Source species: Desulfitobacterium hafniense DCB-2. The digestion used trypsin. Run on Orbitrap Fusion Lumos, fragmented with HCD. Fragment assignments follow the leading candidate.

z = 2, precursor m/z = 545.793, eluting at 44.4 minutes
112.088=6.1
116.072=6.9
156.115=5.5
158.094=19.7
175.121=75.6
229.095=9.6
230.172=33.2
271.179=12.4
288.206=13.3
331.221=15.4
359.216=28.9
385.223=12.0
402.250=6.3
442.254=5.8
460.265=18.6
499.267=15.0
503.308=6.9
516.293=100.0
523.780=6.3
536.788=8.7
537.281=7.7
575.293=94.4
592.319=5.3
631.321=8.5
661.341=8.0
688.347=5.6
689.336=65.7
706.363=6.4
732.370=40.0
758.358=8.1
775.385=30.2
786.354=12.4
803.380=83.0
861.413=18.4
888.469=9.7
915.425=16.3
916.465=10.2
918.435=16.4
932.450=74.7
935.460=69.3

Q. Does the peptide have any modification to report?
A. Yes. What should be reported: a TMT 6/10/11-plex tag on the N-terminus.

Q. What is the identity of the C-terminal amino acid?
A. Arginine (R).

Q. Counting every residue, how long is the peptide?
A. A total of 7 residues.

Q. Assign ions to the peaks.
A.
175.12	y1+
288.21	y2+
402.25	y3+
516.29	y4+
631.32	y5+
732.37	y6+
359.22	b1+
460.27	b2+
575.29	b3+
689.34	b4+
803.38	b5+
916.47	b6+
158.09	y1-NH3+
271.18	y2-NH3+
385.22	y3-NH3+
499.27	y4-NH3+
442.25	b2-H2O+
786.35	b5-NH3+
331.22	a1+
661.34	a4+
775.39	a5+
888.47	a6+
536.79	precursor-H2O++
537.28	precursor-NH3++
229.10	NN internal
112.09	R-NH3 immonium
230.17	tag ion

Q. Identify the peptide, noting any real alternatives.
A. (+229.16)-ETDNNLR 99%

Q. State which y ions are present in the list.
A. y1, y2, y3, y4, y5 and y6.

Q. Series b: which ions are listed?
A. b1, b2, b3, b4, b5 and b6.

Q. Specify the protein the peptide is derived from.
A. Swt1-like HEPN domain-containing protein (Dhaf_0639, B8FV58), residues 834 to 840.

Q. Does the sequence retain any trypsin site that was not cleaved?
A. Missed sites: 0.